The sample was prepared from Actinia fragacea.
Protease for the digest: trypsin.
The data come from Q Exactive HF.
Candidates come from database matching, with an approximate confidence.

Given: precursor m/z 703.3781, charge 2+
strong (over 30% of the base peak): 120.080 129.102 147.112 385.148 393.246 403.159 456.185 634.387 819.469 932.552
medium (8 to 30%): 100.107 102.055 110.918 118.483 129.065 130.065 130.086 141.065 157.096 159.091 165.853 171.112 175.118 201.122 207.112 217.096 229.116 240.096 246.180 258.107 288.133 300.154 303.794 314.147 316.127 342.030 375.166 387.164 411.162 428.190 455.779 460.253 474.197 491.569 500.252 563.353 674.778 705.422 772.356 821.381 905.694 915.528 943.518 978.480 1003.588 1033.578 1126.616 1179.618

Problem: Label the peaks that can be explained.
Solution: {"147.11": "y(1)", "246.18": "y(2)", "393.25": "y(3)", "563.35": "y(5)", "634.39": "y(6)", "705.42": "y(7)", "819.47": "y(8)", "932.55": "y(9)", "1003.59": "y(10)", "316.13": "b(3)", "403.16": "b(4)", "474.20": "b(5)", "772.36": "b(8)", "129.10": "y(1)-H2O", "130.09": "y(1)-NH3", "915.53": "y(9)-NH3", "385.15": "b(4)-H2O", "456.19": "b(5)-H2O", "141.07": "a(2)", "288.13": "a(3)", "375.17": "a(4)", "129.07": "internal-AG", "171.11": "internal-GI", "314.15": "internal-NAAG", "120.08": "imm. F"}

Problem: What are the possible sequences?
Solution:
1) [-17.0265]-QGFSALNAAGIFVK [secure]